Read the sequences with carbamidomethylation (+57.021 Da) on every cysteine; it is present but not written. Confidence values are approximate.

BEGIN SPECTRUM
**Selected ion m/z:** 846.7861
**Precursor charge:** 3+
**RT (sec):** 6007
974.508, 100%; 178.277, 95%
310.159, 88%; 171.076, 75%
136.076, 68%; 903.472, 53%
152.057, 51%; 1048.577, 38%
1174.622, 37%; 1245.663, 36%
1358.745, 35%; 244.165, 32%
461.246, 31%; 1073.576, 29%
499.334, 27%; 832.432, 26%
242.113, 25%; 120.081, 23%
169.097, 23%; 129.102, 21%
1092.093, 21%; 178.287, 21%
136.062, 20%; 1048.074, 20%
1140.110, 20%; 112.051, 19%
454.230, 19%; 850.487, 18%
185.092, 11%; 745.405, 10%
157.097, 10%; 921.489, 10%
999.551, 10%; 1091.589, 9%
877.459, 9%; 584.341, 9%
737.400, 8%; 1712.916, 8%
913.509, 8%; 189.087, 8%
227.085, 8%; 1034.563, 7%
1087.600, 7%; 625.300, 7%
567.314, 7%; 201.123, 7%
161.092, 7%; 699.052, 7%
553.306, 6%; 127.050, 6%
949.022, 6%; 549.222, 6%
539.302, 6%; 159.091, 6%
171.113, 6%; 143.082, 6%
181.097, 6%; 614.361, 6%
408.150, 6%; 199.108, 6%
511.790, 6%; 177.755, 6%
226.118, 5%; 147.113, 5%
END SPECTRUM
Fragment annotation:
147.113  y1
244.165  y2
499.334  y4
614.361  y5
745.405  y6
832.432  y7
903.472  y8
974.508  y9
1073.576  y10
1174.622  y11
1245.663  y12
1358.745  y13
1712.916  y14
913.509  y15++
949.022  y16++
999.551  y17++
1048.074  y18++
1091.589  y19++
1140.110  y20++
189.087  b2
129.102  y1-H2O
171.076  b2-H2O
242.113  b3-H2O
161.092  a2
143.082  internal AA
157.097  internal PS-CO
169.097  internal AP
171.113  internal VA
181.097  internal PT-H2O
185.092  internal PS
199.108  internal PT
201.123  internal TV
454.230  internal PSPTA
539.302  internal ALK[Biotin]
567.314  internal PSPTAL
737.400  internal PTALK[Biotin]
850.487  internal PTALK[Biotin]L
1048.577  y18++ isotope
1092.093  y19++ isotope
Leading candidate: TSAPSPTALK[Biotin]LATVAASMDRVPK
Match confidence: fairly high, 90%
Molecular formula: C110H188N30O34S2 | Calculated monoisotopic mass: 2537.3346 Da | Error: +0.8 ppm | Backbone bonds with an ion: 20 of 22 | Protein: Enhancer of polycomb homolog 2 (Epc2, Q8C0I4) | Location: 751-773 | Taxon: Mus musculus | Residues whose order the peaks leave open: T1-S2, R20-V21

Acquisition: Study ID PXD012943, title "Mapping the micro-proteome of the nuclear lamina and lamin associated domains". In terms of species, the sample is from Mus musculus. Digest: trypsin. For these measurements the instrument was LTQ Orbitrap and fragmentation was done by HCD.